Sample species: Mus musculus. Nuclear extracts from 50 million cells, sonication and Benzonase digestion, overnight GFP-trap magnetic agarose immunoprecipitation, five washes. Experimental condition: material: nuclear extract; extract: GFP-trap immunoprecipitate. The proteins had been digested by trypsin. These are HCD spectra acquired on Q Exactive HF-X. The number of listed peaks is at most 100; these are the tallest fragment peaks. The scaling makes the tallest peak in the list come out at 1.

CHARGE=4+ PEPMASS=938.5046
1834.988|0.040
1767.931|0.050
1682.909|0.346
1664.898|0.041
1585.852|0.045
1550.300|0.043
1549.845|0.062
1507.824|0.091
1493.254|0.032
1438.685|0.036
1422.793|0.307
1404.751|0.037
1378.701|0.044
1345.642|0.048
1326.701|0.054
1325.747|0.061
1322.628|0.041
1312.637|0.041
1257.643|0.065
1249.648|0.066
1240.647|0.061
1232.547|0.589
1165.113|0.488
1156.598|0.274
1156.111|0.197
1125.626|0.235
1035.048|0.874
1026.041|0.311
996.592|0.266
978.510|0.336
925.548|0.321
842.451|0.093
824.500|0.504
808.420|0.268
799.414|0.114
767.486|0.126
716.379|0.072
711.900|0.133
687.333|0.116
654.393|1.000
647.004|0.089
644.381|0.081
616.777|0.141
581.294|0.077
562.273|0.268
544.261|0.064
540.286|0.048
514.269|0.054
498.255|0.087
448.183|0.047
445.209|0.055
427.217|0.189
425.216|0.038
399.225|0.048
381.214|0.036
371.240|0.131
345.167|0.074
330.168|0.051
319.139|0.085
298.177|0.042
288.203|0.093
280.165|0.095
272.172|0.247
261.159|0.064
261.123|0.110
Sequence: HPQAGAPPPPRVPEPSPATALPYPSLEATGLPSVVPR, firm, 99%
Mods: none
Formula: C171H268N46O49
Calculated mass: 3749.9893 Da
Precursor mass error: -0.0 ppm
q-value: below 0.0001
Protein's organism: Mus musculus
Order not fixed by the main ion series: H1-A6, P10-E14, P15-S16, P17-A20, S25-L26, G30-L31, P32-V34, P36-R37
Peak identities:
654.393 y6
1035.048 b21++
824.500 y8
1165.113 b23++
1682.909 y16
978.510 b20++
925.548 y9
1026.041 b21-H2O++
1422.793 y14
1156.598 b23-NH3++
562.273 b6
808.420 b16++
996.592 y10
272.172 y2
1125.626 y11
1156.111 b23-H2O++
427.217 b9++
711.900 y14++
371.240 y3
687.333 int PYPSLE
799.414 b16-H2O++
261.123 int PY
280.165 int PSL-H2O
498.255 int PSLEA
345.167 b3-H2O
716.379 b14++
544.261 b6-H2O
1325.747 y13
445.209 int PYPS
330.168 b7++
1585.852 y15
298.177 int PSL
1664.898 y16-H2O
425.216 int PQAGA